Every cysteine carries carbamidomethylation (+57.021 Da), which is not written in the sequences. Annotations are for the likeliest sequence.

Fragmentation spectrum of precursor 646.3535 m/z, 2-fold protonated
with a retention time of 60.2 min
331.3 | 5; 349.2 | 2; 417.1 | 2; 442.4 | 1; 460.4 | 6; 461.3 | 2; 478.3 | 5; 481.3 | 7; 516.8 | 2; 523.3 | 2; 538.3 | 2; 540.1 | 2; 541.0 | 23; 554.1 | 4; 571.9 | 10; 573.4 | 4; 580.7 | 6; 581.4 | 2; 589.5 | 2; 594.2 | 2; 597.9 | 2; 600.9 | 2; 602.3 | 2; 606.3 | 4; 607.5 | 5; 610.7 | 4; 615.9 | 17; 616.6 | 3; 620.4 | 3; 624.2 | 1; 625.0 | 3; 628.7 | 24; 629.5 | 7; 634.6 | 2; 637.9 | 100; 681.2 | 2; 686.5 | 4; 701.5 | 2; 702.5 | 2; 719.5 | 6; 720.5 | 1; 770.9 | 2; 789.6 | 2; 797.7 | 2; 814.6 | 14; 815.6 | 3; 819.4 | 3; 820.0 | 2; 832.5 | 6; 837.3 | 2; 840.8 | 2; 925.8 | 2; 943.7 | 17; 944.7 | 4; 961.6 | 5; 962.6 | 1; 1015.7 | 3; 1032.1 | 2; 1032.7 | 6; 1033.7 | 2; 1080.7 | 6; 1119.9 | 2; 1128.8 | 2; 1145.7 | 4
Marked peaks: 460.4 y4 | 686.5 y6 | 814.6 y7 | 943.7 y8 | 1080.7 y9 | 541.0 y9²⁺ | 349.2 b3 | 478.3 b4 | 606.3 b5 | 719.5 b6 | 832.5 b7 | 961.6 b8 | 1032.7 b9 | 1145.7 b10 | 702.5 b6-NH3 | 720.5 b6 iso1 | 944.7 y8 iso1 | 962.6 b8 iso1 | 1033.7 b9 iso1
Matches:
- [Delta:H(2)C(2)]-ANHEQIIEAIK (fairly high, 85%)
Modified residues: an acetaldehyde adduct on the N-terminus | Calculated mass: 1290.6932 Da | Intensity explained: 31% | Bonds covered: 9 of 10 | Protein match: Large ribosomal subunit protein bL12 (rplL, A6QEJ2) | Protein's organism: Staphylococcus aureus

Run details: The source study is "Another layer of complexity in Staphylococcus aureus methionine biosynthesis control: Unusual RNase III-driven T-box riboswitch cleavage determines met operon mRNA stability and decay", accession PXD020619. Organism of origin: Staphylococcus aureus subsp. aureus str. Newman. Proteins were subjected to digestion with trypsin. Fragmentation | CID. Fragment tolerance: 0.5 m/z.